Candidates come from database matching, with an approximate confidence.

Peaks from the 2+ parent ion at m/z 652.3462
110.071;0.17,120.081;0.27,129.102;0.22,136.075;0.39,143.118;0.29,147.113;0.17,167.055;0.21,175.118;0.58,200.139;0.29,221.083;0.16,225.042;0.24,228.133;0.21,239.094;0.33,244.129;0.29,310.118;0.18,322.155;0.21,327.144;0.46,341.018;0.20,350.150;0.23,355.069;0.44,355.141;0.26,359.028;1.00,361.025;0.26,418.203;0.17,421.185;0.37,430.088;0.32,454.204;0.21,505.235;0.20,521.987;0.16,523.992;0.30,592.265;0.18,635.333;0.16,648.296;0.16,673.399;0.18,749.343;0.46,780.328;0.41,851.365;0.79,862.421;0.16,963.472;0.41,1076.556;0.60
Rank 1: QVLTLTDEAASR, probability 0.99
Modified residues: none
Chemical formula: C54H94N16O21
Explained intensity: 23%
Measured neutral mass: 1302.678 Da
Residues the ladder does not order: Q1-V2, D7-S11
Fragment annotation:
- 1076.556: y10
- 175.118: y1
- 749.343: y7
- 963.472: y9
- 200.139: a2
- 228.133: b2
- 648.296: y6
- 862.421: y8

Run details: In terms of species, the sample is from Arabidopsis thaliana. Conditions of this sample: genotype: PRR9:PRR9-GFP transgenic; material: seedlings; treatment: blue light 40 µmol m-2 s-1; time: 5 h blue light from ZT0 (ZT5); medium: MS medium with 3% sucrose; extract: GFP-Trap immunoprecipitation of PRR9-GFP, on-bead trypsin digest. Proteins were proteolysed with trypsin. Which instrument and fragmentation? Orbitrap Fusion Lumos and HCD.